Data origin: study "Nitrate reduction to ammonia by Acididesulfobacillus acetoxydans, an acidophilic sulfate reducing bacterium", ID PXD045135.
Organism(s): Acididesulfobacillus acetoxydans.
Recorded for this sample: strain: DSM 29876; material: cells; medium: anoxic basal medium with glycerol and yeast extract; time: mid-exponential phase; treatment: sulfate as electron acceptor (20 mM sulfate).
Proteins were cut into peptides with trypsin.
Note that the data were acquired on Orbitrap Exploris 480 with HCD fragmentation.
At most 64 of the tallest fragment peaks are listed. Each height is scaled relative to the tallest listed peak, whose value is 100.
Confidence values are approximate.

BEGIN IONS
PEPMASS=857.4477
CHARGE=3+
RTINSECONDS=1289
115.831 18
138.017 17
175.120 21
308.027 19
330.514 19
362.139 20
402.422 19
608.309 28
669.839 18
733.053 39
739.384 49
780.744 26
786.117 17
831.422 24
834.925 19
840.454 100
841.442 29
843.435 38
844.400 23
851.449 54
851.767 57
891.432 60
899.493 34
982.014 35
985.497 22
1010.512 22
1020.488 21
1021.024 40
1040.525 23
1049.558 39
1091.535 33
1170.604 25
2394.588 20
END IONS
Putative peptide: MLERGGEAPVILGRAEPGEGVNYR, highly likely
Mods: none
Precursor error: +5.5 ppm
Intensity explained: 57%
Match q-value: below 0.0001
From protein: Phosphoribosylformylglycinamidine cyclo-ligase (purM, A0A8S0WXI0)
Organism: Acididesulfobacillus acetoxydans
Matched peaks: b16++ at 840.454 | y8 at 891.432 | parent-NH3+++ at 851.767 | parent-H2O+++ at 851.449 | y20++ at 1021.024 | y21+++ at 733.053 | b19++ at 982.014 | y17++ at 899.493 | y10 at 1091.535 | y5 at 608.309 | b8 at 844.400 | b10 at 1040.525 | b20++ at 1010.512 | y9 at 1020.488 | y1 at 175.120